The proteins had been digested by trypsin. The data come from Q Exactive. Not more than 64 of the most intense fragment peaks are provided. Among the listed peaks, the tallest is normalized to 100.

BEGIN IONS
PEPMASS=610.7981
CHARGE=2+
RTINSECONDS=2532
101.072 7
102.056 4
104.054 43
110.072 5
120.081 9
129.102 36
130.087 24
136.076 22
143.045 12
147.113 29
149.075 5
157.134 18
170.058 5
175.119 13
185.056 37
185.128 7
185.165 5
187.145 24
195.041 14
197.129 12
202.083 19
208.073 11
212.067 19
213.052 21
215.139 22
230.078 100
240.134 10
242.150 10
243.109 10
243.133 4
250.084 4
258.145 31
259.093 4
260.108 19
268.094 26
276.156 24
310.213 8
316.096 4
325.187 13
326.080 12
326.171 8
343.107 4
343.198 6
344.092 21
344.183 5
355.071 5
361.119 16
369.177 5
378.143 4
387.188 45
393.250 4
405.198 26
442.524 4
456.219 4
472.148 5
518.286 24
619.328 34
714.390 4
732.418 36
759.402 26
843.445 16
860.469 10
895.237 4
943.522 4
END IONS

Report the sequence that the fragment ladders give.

The precursor ion at m/z 610.7981 carries charge 2+, so its neutral mass is 1219.582 Da.

Starting from water plus a proton (19.018), the y series reads from the C-terminus:
y1 147.113: +128.095 = K
y2 276.156: +129.043 = E
y3 405.198: +129.042 = E
y4 518.286: +113.088 = L/I
y5 619.328: +101.042 = T
y6 732.418: +113.090 = L/I
y7 860.469: +128.051 = Q
From the final y ion to the whole peptide (MH+): 360.12 = a gap, left open

b ions in order from the N-terminus, measured from a proton (1.007):
b2 230.078: +229.071 = a gap (could be D + N, in either order)
b3 361.119: +131.041 = M

What the steps support is <gap 229.071>MQLTLEEK; they leave the rest open. Any L could be I.

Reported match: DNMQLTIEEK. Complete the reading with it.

The gap of 229.071 is DN, calculated 229.070.
The peptide's calculated mass is 1219.575 Da.

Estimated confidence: confident
Assignments:
ion	m/z
imm. Q	101.072
imm. E	102.056
imm. M	104.054
y1-H2O+	129.102
y1-NH3+	130.087
y1+	147.113
LT-CO internal	187.145
LT-H2O internal	197.129
a2+	202.083
b2-H2O+	212.067
b2-NH3+	213.052
LT internal	215.139
b2+	230.078
QL internal	242.150
IE internal	243.133
y2-H2O+	258.145
EE internal	259.093
MQ internal	260.108
y2+	276.156
QLT-H2O internal	325.187
TIE-H2O internal	326.171
b3-H2O+	343.107
QLT internal	343.198
b3-NH3+	344.092
TIE internal	344.183
b3+	361.119
y3-H2O+	387.188
y3+	405.198
b4-NH3+	472.148
y4+	518.286
y5+	619.328
y6+	732.418
y7-NH3+	843.445
y7+	860.469